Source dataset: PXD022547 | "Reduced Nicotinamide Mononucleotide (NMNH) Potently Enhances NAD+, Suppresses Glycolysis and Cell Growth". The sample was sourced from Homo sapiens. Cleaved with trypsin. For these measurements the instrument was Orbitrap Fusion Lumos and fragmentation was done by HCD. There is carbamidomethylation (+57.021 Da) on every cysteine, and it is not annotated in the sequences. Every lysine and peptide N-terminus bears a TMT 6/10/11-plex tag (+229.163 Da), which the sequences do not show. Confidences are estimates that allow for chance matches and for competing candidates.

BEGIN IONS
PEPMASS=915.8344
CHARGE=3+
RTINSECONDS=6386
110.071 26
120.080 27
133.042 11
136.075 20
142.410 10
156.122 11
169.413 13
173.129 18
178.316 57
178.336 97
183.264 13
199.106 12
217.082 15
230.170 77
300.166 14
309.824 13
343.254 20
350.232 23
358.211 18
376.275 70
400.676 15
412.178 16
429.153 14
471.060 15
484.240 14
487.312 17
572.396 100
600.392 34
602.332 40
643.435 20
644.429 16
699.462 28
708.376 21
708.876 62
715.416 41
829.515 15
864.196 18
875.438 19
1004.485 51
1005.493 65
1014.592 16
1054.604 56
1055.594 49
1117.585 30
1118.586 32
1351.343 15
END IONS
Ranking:
* DGTVLCELINALYPEGQAPVK | probable, 90%
Precursor mass error: -0.4 ppm
Backbone bonds with an ion: 9 of 20
Residues whose order the peaks leave open: D1-V4, I9-Y13, P14-Q17, P19-V20
Peak assignments:
572.396	y3
230.170	whole tag
376.275	y1
1054.604	y8
1004.485	b7
715.416	b5
602.332	b4
1118.586	b8 isotope
1117.585	b8
136.075	Imm-Y
643.435	y4
875.438	b6
412.178	internal-PEGQ
133.042	Imm-C(cam)